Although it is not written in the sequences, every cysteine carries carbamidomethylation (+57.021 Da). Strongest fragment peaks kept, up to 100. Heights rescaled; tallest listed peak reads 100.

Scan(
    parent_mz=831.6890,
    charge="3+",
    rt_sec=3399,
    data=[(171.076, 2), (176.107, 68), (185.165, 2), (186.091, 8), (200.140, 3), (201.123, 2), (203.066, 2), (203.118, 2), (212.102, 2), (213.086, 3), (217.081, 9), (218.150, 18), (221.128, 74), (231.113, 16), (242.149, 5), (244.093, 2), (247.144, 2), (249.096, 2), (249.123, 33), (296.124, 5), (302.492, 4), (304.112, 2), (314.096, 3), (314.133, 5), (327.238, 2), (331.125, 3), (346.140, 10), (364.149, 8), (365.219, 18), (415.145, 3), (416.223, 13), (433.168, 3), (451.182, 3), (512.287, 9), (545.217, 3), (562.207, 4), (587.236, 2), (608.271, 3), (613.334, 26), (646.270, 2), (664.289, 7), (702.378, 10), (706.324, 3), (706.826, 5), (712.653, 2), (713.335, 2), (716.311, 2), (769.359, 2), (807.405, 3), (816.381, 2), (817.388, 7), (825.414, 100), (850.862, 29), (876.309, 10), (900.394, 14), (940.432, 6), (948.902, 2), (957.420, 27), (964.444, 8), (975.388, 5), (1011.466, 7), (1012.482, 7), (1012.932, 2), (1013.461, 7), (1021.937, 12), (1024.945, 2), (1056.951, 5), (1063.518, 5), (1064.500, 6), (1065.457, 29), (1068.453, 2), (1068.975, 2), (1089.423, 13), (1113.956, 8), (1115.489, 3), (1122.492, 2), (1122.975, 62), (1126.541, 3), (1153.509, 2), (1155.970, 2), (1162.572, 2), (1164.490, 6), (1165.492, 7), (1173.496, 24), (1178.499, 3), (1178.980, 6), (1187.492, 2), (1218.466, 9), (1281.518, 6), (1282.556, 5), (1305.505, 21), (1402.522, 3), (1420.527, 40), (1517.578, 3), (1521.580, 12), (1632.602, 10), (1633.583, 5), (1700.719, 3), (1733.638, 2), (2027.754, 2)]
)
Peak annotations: 200.140: y2-H2O+, 201.123: y2-NH3+, 203.066: internal-DS, 213.086: internal-DP, 217.081: internal-TD, 218.150: y2+, 221.128: a2+, 231.113: b2-H2O+, 244.093: internal-EN, 249.123: b2+, 296.124: internal-PDT-H2O, 304.112: internal-TDS, 314.133: internal-PDT, 331.125: internal-SEN, 346.140: b3-H2O+, 364.149: b3+, 365.219: y3+, 433.168: b4-H2O+, 451.182: b4+, 512.287: y4+, 562.207: b5-H2O+, 608.271: internal-PDTFF, 613.334: y5+, 706.324: y12++, 807.405: y7-H2O+, 825.414: y7+, 850.862: y14++, 900.394: y15++, 940.432: y8+, 948.902: y16-NH3++, 957.420: y16++, 1011.466: y9+, 1012.932: y17-H2O++, 1021.937: y17++, 1056.951: y18-NH3++, 1065.457: y18++, 1113.956: y19-H2O++, 1122.975: y19++, 1164.490: y20-H2O++, 1173.496: y20++, 1700.719: y14+
Best hit: FTDSENVCQ[+0.9840]ERDADPDTFFAK (very likely)
Chemical formula: C106H153N27O41S; Theoretical neutral mass: 2492.0438 Da; Bonds covered: 15 of 20; From protein: Afamin (AFM, P43652); Taxon: Homo sapiens

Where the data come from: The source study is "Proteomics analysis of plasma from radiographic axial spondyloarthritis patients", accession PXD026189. The biological source of the sample is Homo sapiens. Sample conditions: material: depleted plasma; treatment: adalimumab; clinical group: axial spondyloarthritis, responder. enzyme=trypsin. The spectra were recorded on Q Exactive HF.